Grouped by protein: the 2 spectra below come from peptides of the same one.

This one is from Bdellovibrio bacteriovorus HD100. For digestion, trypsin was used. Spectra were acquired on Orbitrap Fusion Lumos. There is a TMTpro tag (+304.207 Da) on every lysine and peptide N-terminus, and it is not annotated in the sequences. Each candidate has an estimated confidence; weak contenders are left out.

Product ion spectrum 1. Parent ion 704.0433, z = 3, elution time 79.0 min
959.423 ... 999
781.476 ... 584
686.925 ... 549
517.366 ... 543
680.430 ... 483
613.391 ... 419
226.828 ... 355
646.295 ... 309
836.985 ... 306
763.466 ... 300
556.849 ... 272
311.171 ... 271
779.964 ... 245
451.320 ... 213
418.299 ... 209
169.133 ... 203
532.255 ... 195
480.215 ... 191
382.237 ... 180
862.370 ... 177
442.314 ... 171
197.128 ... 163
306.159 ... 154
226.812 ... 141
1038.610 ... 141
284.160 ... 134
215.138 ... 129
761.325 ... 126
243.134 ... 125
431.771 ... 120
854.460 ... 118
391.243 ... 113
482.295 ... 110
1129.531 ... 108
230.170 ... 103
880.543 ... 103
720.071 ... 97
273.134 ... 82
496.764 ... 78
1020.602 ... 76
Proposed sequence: LVYTVTGLPTDNPEMR (confidence 0.99)
Peak annotations:
  306.159 y2
  418.299 b1
  480.215 y8 2+
  517.366 b2
  532.255 y4
  646.295 y5
  680.430 b3
  761.325 y6
  763.466 b4-H2O
  781.476 b4
  862.370 y7
  880.543 b5
  959.423 y8
  1020.602 b7-H2O
  1038.610 b7
  1129.531 y10

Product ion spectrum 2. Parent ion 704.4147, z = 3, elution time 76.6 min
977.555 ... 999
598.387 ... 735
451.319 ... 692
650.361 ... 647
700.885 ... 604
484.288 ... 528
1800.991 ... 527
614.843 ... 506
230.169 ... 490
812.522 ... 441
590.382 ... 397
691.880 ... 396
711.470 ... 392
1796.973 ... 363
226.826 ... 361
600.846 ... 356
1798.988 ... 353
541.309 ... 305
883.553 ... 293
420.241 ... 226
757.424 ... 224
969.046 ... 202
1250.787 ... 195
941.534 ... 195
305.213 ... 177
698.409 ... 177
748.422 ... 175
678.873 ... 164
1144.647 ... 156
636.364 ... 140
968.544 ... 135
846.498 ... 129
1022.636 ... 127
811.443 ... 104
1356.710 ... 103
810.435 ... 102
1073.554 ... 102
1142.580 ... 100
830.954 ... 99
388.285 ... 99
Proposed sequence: DKDNFATLFK (confidence 0.99)
Peak annotations:
  305.213 cleaved tag
  420.241 b1
  451.319 y1
  484.288 b3 2+
  541.309 b4 2+
  598.387 y2
  614.843 b5 2+
  650.361 b6 2+
  691.880 b7-H2O 2+
  698.409 prec-H2O 3+
  700.885 b7 2+
  711.470 y3
  748.422 b8-H2O 2+
  757.424 b8 2+
  812.522 y4
  830.954 b9 2+
  846.498 y9 2+
  883.553 y5

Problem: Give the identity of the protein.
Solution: EcxA zinc-binding domain-containing protein (Bd3137, Q6MIL8).